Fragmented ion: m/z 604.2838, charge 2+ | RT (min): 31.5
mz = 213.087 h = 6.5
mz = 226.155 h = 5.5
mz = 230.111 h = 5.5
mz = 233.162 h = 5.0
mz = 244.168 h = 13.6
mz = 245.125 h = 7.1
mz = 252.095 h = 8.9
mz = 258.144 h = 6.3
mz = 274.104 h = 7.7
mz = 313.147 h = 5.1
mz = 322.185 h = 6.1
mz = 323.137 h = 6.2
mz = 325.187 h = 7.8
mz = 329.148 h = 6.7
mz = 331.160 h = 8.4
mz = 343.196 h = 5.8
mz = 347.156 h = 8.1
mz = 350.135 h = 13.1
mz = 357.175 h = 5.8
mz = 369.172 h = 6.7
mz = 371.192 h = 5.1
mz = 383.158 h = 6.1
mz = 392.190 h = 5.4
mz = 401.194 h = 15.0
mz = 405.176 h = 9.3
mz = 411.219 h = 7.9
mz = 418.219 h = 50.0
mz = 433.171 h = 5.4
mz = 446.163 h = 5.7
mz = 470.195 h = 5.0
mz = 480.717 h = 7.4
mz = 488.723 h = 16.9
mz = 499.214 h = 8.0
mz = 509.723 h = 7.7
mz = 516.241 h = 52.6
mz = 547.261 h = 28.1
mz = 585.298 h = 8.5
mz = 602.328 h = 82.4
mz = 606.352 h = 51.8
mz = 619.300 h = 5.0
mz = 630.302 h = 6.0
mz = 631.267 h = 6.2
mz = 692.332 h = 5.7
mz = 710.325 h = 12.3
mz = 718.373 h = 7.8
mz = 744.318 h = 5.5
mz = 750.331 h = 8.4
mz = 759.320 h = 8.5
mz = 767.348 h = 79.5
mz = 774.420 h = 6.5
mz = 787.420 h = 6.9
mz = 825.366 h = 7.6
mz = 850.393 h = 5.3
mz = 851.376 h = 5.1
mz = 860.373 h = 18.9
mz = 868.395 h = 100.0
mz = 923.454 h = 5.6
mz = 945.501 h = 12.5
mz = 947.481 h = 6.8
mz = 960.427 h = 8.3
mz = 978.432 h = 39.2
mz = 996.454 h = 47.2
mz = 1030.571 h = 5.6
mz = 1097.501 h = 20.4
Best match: SFITQDPEDR
How sure: fairly high
Modifications: none
Chemical formula: C51H78N14O20
Error: +1.1 ppm
Share of listed intensity explained: 10%
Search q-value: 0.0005
Ion assignments: 499.214 (y4-17), 516.241 (y4), 631.267 (y5), 759.320 (y6), 860.373 (y7)

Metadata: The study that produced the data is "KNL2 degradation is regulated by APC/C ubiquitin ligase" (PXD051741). Material from Arabidopsis thaliana was analysed. Recorded for this sample: extract: IgG bead affinity purification, in-gel tryptic digest. Enzyme used for proteolysis: trypsin. What were the spectra measured on? maXis.